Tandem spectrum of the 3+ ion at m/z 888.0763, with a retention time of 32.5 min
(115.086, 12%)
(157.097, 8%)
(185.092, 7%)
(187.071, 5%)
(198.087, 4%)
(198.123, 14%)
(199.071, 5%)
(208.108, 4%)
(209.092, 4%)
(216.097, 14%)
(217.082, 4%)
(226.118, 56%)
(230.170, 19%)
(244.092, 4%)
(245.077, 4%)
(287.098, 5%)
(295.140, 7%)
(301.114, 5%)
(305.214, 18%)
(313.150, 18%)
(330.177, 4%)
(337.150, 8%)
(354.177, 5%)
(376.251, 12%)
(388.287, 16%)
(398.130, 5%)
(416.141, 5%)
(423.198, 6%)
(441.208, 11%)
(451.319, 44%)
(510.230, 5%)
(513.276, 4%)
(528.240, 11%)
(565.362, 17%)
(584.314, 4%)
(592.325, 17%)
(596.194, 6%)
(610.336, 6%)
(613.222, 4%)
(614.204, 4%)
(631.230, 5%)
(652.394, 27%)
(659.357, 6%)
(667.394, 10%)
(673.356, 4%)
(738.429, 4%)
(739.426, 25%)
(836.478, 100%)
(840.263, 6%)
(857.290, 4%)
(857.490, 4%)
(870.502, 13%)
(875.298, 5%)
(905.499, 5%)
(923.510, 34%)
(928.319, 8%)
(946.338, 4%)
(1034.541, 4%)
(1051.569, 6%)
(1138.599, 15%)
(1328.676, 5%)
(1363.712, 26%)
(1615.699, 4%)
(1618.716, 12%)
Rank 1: DGGGENTDEAQPQPQSQSPSSNK(tmtpro)
Conf.: 0.99
Alternative assignments: none in contention
Formula: C100[13C]7H169N31[15N]2O46
Theoretical neutral mass: 2661.2075 Da
Precursor error: -0.2 ppm
Cleavages seen: 14 of 22
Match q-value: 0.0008
Measured neutral mass: 2661.207 Da
Stretches of unproven order: D1-G4, N6-T7, D8-E9, Q11-Q13, P14-Q15
Peak annotations: 157.10 = internal SP-CO, 185.09 = internal SP, 187.07 = internal GE, 198.09 = internal NT-H2O, 198.12 = internal QP-CO, 199.07 = internal TD-H2O, 216.10 = internal NT, 217.08 = internal TD, 226.12 = internal QP, 244.09 = internal EN, 245.08 = internal DE, 287.10 = b4, 295.14 = internal PQS-H2O, 301.11 = internal GEN, 305.21 = tag ion, 313.15 = internal PQS, 354.18 = internal QPQ, 398.13 = b5-H2O, 416.14 = b5, 441.21 = internal QPQS, 451.32 = y1, 528.24 = internal PQSQS, 565.36 = y2, 613.22 = b7-H2O, 614.20 = b7-NH3, 631.23 = b7, 652.39 = y3, 673.36 = y10-H2O²⁺, 739.43 = y4, 836.48 = y5, 857.29 = b9-H2O, 875.30 = b9, 905.50 = y6-H2O, 923.51 = y6, 928.32 = b10-H2O, 946.34 = b10, 1034.54 = y7-NH3, 1051.57 = y7, 1138.60 = y8, 1363.71 = y10

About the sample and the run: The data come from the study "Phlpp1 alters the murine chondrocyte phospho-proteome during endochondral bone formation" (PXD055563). Organism(s): Mus musculus. Experimental condition: material: chondrocytes; extract: total protein (unenriched); fraction: 03. Cleavage enzyme: trypsin. For these measurements the instrument was Orbitrap Fusion Lumos.